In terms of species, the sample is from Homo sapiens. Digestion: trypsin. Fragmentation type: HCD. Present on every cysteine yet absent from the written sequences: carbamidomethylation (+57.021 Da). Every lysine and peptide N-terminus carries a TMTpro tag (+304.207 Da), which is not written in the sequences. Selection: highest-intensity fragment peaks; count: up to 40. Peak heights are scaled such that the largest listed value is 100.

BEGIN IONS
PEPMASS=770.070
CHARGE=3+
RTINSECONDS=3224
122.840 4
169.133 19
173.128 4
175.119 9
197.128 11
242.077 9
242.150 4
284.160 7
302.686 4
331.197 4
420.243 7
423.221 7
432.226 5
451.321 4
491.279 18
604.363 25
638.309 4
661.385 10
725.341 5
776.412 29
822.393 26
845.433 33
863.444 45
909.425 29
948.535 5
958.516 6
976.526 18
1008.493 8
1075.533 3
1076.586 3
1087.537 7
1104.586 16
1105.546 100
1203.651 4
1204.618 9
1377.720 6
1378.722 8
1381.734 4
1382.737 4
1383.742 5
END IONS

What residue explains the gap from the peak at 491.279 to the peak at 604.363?
For a gap of 113.084, the match is leucine or isoleucine (L/I), with residue mass 113.084.

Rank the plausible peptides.
DALGDSLQVPVSPSSTTSSR (99%)

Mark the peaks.
175.119 -> y1 +R, 638.309 -> y6, 725.341 -> y7 +S, 822.393 -> y8 +P, 909.425 -> y9 +S, 1008.493 -> y10 +V, 1105.546 -> y11 +P, 1204.618 -> y12 +V, 420.243 -> b1 +D, 491.279 -> b2 +A, 604.363 -> b3 +L, 661.385 -> b4 +G, 776.412 -> b5 +D, 863.444 -> b6 +S, 976.526 -> b7 +L, 1104.586 -> b8 +Q, 1203.651 -> b9 +V, 1087.537 -> y11-H2O, 845.433 -> b6-H2O, 958.516 -> b7-H2O, 1382.737 -> b11-NH3, 948.535 -> a7, 1076.586 -> a8, 169.133 -> internal VP-CO, 197.128 -> internal VP, 242.150 -> internal LQ, 284.160 -> internal PVS, 1383.742 -> b11-NH3 isotope

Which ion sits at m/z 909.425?
The m/z 909.425 peak is y9, meaning the last 9 residues (SPSSTTSSR), charge 1+.

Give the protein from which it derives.
PALM2-AKAP2 fusion protein (PALM2AKAP2, Q9Y2D5), residues 372 to 391.